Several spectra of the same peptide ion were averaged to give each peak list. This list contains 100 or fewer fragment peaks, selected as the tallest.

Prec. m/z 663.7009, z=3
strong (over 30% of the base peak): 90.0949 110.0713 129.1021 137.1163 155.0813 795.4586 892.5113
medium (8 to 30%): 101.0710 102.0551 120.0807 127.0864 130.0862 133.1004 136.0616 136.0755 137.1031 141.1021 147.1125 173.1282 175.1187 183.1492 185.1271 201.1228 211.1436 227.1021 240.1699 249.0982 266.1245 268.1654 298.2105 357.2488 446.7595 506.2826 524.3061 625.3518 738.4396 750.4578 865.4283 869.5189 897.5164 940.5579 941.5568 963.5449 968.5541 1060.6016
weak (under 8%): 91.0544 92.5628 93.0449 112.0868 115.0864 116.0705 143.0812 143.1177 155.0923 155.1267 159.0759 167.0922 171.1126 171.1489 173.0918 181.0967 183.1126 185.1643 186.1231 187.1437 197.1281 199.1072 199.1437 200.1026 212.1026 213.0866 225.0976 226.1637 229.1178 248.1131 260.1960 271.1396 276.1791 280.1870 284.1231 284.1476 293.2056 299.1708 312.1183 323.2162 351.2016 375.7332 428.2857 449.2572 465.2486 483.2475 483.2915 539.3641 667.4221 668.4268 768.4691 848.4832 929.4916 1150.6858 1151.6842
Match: HQK[Label:13C(6)15N(2)]VVEEAPAPGITPELR[Label:13C(6)15N(4)] (prob. 99%)
PTMs: a heavy SILAC label on K3 and a heavy SILAC label on R18
Formula: C75[13C]12H143N19[15N]6O27
Theoretical neutral mass: 1988.0810 Da
Cleavages seen: 10 of 17
Source protein: Biotin carboxylase (accC, P24182)
Location: 236-253
Species: Escherichia coli
Order not shown by the fragments: H1-Q2, K3-A8, P15-E16
Fragment ions: y1 185.13, y2 298.21, y4 524.31, y5 625.35, y6 738.44, y7 795.46, y8 892.51, y8++ 446.76, y9 963.54, y10 1060.60, b2 266.12, b8 929.49, b8++ 465.25, b2-H2O 248.11, b2-NH3 249.10, b4-H2O 483.29, internal-PGI 268.17, imm Q 101.07, imm E 102.06, imm H 110.07

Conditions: The sample is from Escherichia coli. The method of fragmentation was HCD.